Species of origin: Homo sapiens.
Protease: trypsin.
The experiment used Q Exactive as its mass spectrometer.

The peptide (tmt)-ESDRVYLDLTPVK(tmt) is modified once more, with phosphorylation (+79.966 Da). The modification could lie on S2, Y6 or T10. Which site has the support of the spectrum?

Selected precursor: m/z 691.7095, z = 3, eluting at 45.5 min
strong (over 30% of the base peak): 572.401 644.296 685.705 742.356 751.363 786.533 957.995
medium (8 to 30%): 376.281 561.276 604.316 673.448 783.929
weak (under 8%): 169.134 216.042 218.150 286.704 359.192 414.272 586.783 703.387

(tmt)-ESDRVY(ph)LDLTPVK(tmt), modified at Y6. Looking at b4++ at 359.192 and b3 at 561.276, the match is with Y6, not with S2. The site that agrees with b8++ at 644.296, y4 at 673.448 and y5 at 786.533 is Y6 and not T10.

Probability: 99%
Ion assignments: 216.04 (Imm-Y(ph)) | 286.70 (y3++) | 359.19 (b4++) | 376.28 (y1) | 561.28 (b3) | 572.40 (y3) | 586.78 (b7++) | 644.30 (b8++) | 673.45 (y4) | 685.71 (precursor-H2O+++) | 742.36 (b10-H2O++) | 751.36 (b10++) | 786.53 (y5)